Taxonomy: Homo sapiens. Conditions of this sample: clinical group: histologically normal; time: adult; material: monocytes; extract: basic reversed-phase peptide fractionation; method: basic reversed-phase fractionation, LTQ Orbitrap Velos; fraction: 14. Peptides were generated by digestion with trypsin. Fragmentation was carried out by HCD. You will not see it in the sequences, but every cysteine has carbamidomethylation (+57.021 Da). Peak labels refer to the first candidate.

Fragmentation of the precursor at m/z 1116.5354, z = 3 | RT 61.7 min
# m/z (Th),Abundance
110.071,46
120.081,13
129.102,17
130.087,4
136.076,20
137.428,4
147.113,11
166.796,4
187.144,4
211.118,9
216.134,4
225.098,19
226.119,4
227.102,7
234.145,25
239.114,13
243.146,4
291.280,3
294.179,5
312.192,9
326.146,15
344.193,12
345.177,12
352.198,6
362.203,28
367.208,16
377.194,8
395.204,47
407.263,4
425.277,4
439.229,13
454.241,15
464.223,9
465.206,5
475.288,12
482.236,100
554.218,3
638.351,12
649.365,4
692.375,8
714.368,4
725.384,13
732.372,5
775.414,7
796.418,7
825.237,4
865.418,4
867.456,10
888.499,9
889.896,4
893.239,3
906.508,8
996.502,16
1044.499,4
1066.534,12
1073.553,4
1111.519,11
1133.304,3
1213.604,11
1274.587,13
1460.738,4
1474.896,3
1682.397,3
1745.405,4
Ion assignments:
110.071	imm(H)
120.081	imm(F)
129.102	a1
130.087	y1-NH3
136.076	imm(Y)
147.113	y1
211.118	int TH-CO
216.134	y2-H2O
225.098	int HS
227.102	int PE
234.145	y2
239.114	int TH
243.146	int NK
294.179	int PLT-H2O
312.192	int PLT
326.146	int THS
344.193	y3-H2O
345.177	y3-NH3
362.203	y3
367.208	a3
377.194	b3-H2O
395.204	b3
425.277	int PLTI
454.241	a4
464.223	b4-H2O
475.288	y4
482.236	b4
638.351	y5
692.375	b6
725.384	y6
732.372	int PLTICF
775.414	b7-H2O
796.418	y7
867.456	y8
888.499	b8-H2O
906.508	b8
996.502	y9
1066.534	b9
1111.519	y10
1213.604	b10
1274.587	y11
Likeliest peptide: (+43.01)-ITHSPLTICFPEYTGANKYDEAASYIQSK
Assignment confidence: 99%
PTMs: carbamylation on the N-terminus
Monoisotopic mass: 3346.5816 Da
Precursor error: +0.8 ppm
Intensity explained: 86%
Source protein: Guanine nucleotide-binding protein G(i) subunit alpha-2 (GNAI2, P04899)
Species: Homo sapiens
Measured neutral mass: 3346.584 Da